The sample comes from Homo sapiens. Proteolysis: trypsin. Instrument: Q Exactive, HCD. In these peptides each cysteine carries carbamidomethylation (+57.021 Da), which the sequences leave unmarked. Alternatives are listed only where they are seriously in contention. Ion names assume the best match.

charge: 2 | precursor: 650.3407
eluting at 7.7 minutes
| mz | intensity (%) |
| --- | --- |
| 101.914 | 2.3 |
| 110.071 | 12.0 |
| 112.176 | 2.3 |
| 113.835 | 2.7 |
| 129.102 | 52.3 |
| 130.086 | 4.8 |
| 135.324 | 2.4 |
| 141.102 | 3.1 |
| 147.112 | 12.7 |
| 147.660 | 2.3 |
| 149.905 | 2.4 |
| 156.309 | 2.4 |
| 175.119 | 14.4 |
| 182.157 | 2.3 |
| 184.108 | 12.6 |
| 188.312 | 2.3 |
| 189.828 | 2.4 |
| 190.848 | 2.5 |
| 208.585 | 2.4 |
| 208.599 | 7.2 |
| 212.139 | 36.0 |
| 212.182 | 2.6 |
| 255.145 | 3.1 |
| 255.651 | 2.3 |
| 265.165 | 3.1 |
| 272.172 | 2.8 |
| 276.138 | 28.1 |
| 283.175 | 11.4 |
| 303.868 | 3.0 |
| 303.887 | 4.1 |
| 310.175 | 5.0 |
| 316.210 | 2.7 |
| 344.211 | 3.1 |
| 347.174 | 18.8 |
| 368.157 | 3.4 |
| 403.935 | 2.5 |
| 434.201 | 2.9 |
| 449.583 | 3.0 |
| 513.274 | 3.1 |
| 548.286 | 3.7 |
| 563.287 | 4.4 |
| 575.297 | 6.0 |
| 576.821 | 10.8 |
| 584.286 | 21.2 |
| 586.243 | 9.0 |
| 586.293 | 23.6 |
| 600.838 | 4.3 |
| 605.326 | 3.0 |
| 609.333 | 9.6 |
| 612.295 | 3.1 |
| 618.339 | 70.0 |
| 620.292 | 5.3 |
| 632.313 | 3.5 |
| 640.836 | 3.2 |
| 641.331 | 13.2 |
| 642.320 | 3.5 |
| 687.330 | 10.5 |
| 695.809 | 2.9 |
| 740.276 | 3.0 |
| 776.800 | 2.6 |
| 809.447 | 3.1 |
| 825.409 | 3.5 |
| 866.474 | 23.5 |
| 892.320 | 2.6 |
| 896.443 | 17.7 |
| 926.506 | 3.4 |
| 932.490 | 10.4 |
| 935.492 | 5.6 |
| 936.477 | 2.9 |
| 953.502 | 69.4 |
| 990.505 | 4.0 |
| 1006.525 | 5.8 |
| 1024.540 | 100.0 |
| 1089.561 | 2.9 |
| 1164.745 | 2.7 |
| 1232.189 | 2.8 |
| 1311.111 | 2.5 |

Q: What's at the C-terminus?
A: K, that is, lysine.

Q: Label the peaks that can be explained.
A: y1 +K at 147.112, y2 +Y at 310.175, y6 at 809.447, y7 +G at 866.474, y8 +S at 953.502, y9 +A at 1024.540, y10++ +K at 576.821, b2 +M(+15.99)K at 276.138, b3 +A at 347.174, b4 +S at 434.201, b9 at 990.505, y1-H2O at 129.102, y1-NH3 at 130.086, y8-H2O at 935.492, y8-NH3 at 936.477, y9-H2O at 1006.525, b2-CH4SO at 212.139, b3-CH4SO at 283.175, b9-CH4SO at 926.506, b10-CH4SO at 1089.561, parent-CH4SO++ at 618.339, parent-H2O++ at 641.331

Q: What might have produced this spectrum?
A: M(+15.99)KASGTLREYK (0.99)

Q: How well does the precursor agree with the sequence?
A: The expected m/z is 650.3399, making the error +1.2 ppm.